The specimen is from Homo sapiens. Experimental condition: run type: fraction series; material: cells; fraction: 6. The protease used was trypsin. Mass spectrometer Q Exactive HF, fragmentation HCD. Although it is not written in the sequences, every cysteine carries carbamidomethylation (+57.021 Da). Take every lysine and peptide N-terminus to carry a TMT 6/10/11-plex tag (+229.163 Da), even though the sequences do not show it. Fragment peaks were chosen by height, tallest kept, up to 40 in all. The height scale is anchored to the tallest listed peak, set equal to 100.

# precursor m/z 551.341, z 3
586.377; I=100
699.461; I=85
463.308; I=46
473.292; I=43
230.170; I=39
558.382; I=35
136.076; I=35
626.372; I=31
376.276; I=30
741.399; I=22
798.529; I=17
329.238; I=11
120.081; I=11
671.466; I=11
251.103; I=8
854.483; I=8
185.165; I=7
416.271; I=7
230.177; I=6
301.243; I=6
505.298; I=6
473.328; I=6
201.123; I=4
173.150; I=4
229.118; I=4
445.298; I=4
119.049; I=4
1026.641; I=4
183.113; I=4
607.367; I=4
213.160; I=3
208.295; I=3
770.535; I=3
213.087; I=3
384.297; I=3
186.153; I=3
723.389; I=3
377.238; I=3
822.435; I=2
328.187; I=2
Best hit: VSGLLVLDYSK (prob. 99%)
Modifications: only the fixed ones; Theoretical neutral mass: 1650.9962 Da; Explained intensity: 90%; Bond coverage: 10 of 10; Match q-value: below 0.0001; Protein match: Carbamoyl-phosphate synthase [ammonia], mitochondrial (CPS1, P31327); Position in protein: 128-138; Organism: Homo sapiens; Observed mass: 1651.001 Da
Matched peaks:
| m/z | ion |
|---|---|
| 136.076 | imm Y |
| 185.165 | int LV-CO |
| 201.123 | int LD-CO |
| 213.160 | int LV |
| 229.118 | int LD |
| 230.170 | tag ion |
| 251.103 | int YS |
| 301.243 | a1 |
| 328.187 | int VLD |
| 329.238 | b1 |
| 376.276 | y1 |
| 416.271 | b2 |
| 445.298 | a3 |
| 463.308 | y2 |
| 473.292 | b3 |
| 558.382 | a4 |
| 586.377 | b4 |
| 626.372 | y3 |
| 671.466 | a5 |
| 699.461 | b5 |
| 723.389 | y4-H2O |
| 741.399 | y4 |
| 770.535 | a6 |
| 798.529 | b6 |
| 854.483 | y5 |
| 1026.641 | b8 |